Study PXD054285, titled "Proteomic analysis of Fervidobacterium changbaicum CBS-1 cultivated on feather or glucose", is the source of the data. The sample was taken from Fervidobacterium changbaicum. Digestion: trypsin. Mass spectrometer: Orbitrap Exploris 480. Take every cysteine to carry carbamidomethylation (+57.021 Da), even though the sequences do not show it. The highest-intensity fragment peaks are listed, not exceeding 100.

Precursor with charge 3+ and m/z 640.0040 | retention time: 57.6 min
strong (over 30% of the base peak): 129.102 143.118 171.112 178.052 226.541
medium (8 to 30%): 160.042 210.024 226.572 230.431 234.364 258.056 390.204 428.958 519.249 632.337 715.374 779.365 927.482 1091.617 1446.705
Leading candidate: AVAELKEGEVLM[+15.9949]LENTR [90%]
Chemical formula: C81H140N22O29S; Calculated monoisotopic mass: 1916.9877 Da; Explained intensity: 37%; Species: Fervidobacterium changbaicum; Observed mass: 1916.990 Da; Stretches of unproven order: A1-V2, A3-E9, V10-L11, N15-R17
Annotated peaks: y3+ (390.204); y4+ (519.249); y5+ (632.337); y6+ (779.365); b2+ (171.112); b9+ (927.482); y6-CH4SO+ (715.374); a2+ (143.118)